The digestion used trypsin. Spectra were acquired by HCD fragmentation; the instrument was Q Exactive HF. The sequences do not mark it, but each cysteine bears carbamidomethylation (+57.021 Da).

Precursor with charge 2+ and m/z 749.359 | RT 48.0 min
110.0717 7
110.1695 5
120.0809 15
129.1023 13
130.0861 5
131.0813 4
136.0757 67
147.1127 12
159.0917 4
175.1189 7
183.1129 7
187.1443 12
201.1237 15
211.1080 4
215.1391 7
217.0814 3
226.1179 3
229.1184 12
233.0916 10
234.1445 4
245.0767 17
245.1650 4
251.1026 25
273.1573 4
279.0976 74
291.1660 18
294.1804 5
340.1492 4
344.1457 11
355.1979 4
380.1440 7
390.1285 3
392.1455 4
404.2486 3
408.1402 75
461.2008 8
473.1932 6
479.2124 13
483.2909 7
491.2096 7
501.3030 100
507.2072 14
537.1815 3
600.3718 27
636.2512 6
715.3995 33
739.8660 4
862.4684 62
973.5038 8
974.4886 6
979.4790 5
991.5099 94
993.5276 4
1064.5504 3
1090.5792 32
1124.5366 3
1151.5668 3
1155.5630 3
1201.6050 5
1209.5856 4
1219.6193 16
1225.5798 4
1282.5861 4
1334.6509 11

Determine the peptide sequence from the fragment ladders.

The 2+ precursor ion, m/z 749.359, has neutral mass 1496.703 Da.

Series: y; read from: C-terminus; start: water plus a proton (19.018):
y1 147.1127: +128.0949 = K
y2 234.1445: +87.0318 = S
y3 291.1660: +57.0215 = G
y4 404.2486: +113.0826 = L/I
y5 501.3030: +97.0544 = P
y6 600.3718: +99.0688 = V
y7 715.3995: +115.0277 = D
y8 862.4684: +147.0689 = F
y9 991.5099: +129.0415 = E
y10 1090.5792: +99.0693 = V
y11 1219.6193: +129.0401 = E
y12 1334.6509: +115.0316 = D
The last y ion falls 163.06 short of MH+, which corresponds to Y

From a start of one proton (1.007), the b ions read from the N-terminal end:
b2 279.0976: +278.0903 = a gap (could be D + Y, or F + M, or M + M(+15.99), in either order)
b3 408.1402: +129.0426 = E
b4 507.2072: +99.0670 = V
b5 636.2512: +129.0440 = E

The sequence assigned to this spectrum is YDEVEFDVPIGSK, and its computed mass is 1496.703 Da. The steps do not tell L from I, so the letters chosen there are not shown by the ladders.

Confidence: 99%
Ion assignments: imm(F) at 120.0809, y(1)-H2O at 129.1023, y(1)-NH3 at 130.0861, imm(Y) at 136.0757, y(1) at 147.1127, int(EV-CO) at 201.1237, int(EV-H2O) at 211.1080, int(DE-CO) at 217.0814, int(EV) at 229.1184, y(2) at 234.1445, int(DE) at 245.0767, a(2) at 251.1026, y(3)-H2O at 273.1573, b(2) at 279.0976, y(3) at 291.1660, int(DEV) at 344.1457, int(PIGS) at 355.1979, a(3) at 380.1440, b(3)-H2O at 390.1285, int(EFD) at 392.1455, y(4) at 404.2486, b(3) at 408.1402, a(4) at 479.2124, y(5)-H2O at 483.2909, y(5) at 501.3030, b(4) at 507.2072, y(6) at 600.3718, b(5) at 636.2512, y(7) at 715.3995, y(8) at 862.4684, y(9)-H2O at 973.5038, y(9)-NH3 at 974.4886, y(9) at 991.5099, y(10) at 1090.5792, y(11)-H2O at 1201.6050, y(11) at 1219.6193, y(12) at 1334.6509